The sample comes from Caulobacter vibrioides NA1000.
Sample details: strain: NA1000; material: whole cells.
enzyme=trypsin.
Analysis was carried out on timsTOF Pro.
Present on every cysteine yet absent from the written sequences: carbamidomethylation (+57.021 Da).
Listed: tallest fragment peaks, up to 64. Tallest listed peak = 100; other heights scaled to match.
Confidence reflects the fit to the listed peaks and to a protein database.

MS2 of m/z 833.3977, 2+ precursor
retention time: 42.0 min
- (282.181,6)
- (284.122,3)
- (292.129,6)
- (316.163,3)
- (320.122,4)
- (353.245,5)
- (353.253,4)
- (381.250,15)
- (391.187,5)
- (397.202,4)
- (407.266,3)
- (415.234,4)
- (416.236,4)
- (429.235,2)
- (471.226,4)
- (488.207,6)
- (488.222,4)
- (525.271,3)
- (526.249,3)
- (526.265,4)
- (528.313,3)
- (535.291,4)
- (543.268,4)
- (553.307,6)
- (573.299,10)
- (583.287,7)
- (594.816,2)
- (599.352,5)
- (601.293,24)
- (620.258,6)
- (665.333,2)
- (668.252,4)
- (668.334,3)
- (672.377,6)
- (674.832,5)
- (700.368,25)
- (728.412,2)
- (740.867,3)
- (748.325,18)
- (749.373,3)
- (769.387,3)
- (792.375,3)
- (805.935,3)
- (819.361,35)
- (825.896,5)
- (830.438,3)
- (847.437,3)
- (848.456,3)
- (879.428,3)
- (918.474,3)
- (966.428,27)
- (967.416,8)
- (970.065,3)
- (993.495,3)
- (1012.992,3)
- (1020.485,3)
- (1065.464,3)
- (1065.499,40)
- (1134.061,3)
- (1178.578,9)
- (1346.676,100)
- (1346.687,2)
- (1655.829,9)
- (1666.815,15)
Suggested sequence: DGFPALVFAQNDESR
Chance of being right: 99%
Could also be: nothing close
Modifications: none; Formula: C73H108N20O25; Monoisotopic mass: 1664.7794 Da; Precursor error: +0.8 ppm; Matched intensity: 68%; Bond coverage: 8 of 14; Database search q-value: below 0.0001; From protein: Glucosamine-6-phosphate deaminase (CCNA_00453, A0A0H3C5F8); Observed mass: 1664.781 Da; Order not shown by the fragments: D1-F3, P4-A5, N11-D12, E13-R15
Identified fragments:
| m/z | ion |
|---|---|
| 282.181 | internal PAL |
| 292.129 | a3 |
| 316.163 | internal FPA |
| 320.122 | b3 |
| 381.250 | internal PALV |
| 391.187 | y3 |
| 488.207 | b5 |
| 583.287 | b6-18 |
| 599.352 | internal PALVFA |
| 601.293 | b6 |
| 620.258 | y5 |
| 665.333 | y12-17^2+ |
| 672.377 | a7 |
| 700.368 | b7 |
| 748.325 | y6 |
| 819.361 | y7 |
| 847.437 | b8 |
| 918.474 | b9 |
| 966.428 | y8 |
| 1065.499 | y9 |
| 1178.578 | y10 |
| 1346.676 | y12 |